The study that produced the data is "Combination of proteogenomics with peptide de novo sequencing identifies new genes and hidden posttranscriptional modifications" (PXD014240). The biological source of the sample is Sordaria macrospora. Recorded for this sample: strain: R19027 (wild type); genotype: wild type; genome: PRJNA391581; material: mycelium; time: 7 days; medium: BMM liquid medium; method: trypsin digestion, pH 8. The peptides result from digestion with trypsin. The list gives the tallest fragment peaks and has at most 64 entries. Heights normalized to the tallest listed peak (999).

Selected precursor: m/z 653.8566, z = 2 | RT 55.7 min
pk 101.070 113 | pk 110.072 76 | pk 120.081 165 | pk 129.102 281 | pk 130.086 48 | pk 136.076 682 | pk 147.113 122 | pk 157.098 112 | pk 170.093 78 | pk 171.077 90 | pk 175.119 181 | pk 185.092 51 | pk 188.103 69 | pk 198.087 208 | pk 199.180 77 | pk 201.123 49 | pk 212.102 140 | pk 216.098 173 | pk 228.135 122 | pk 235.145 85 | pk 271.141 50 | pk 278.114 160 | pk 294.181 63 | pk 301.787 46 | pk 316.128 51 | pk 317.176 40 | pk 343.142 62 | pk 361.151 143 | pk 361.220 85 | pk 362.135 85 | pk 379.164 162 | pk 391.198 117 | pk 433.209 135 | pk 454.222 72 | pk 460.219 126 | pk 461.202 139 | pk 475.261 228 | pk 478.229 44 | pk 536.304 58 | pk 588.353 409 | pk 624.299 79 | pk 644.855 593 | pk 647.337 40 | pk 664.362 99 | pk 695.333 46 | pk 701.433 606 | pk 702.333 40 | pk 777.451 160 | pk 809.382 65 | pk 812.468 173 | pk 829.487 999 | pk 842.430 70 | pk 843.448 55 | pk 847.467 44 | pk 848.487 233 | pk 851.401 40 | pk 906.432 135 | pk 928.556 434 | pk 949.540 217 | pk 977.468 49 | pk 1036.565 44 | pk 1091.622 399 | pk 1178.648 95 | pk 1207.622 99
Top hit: QSYVQLLNSVR - high, 99%
Formula: C57H95N17O18 | Intensity explained: 64% | Bond coverage: 9 of 10 | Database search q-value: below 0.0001 | Source protein: Peptidase C14 caspase domain-containing protein (SMACR_00281, A0A8S9A945) | Protein positions: 426-436 | Organism: Sordaria macrospora | Precursor neutral mass: 1305.699 Da
Peak labels: [(101.070, "a1"), (136.076, "immonium Y"), (175.119, "y1"), (188.103, "a2"), (198.087, "b2-18"), (216.098, "b2"), (228.135, "int VQ"), (361.151, "b3-18"), (361.220, "y3"), (362.135, "b3-17"), (379.164, "b3"), (391.198, "int YVQ"), (460.219, "b4-18"), (461.202, "b4-17"), (475.261, "y4"), (478.229, "b4"), (588.353, "y5"), (644.855, "prec-18^2"), (701.433, "y6"), (702.333, "b6-17"), (812.468, "y7-17"), (829.487, "y7"), (928.556, "y8"), (1091.622, "y9"), (1178.648, "y10")]